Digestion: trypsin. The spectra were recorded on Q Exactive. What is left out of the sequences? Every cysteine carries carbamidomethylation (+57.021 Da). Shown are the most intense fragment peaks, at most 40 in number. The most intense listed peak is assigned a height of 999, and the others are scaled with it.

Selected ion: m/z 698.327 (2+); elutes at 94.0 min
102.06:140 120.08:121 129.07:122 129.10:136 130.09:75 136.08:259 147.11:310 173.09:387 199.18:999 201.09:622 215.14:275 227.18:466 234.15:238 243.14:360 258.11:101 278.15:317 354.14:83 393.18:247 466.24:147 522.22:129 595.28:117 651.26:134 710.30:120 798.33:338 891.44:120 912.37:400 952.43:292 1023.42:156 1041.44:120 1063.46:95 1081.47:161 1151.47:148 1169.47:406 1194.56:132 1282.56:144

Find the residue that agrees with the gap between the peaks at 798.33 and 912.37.
The spacing of 114.04 matches asparagine (N), whose residue mass is 114.04.

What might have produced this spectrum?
{"LLEQNFEEDMK": "very strong"}

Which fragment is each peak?
* 147.11 = y1
* 278.15 = y2
* 393.18 = y3
* 522.22 = y4
* 651.26 = y5
* 798.33 = y6
* 912.37 = y7
* 1169.47 = y9
* 1282.56 = y10
* 227.18 = b2
* 129.10 = y1-H2O
* 130.09 = y1-NH3
* 1023.42 = y8-NH3
* 1151.47 = y9-H2O
* 199.18 = a2
* 215.14 = LE-CO internal
* 243.14 = LE internal
* 258.11 = EQ internal
* 102.06 = Imm-E
* 120.08 = Imm-F

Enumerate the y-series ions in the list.
y1, y2, y3, y4, y5, y6, y7, y9 and y10.

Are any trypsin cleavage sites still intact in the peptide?
Zero.

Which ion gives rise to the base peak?
The peak at m/z 199.18 comes from a2, that is, the first 2 residues (LL), charge 1+, minus CO.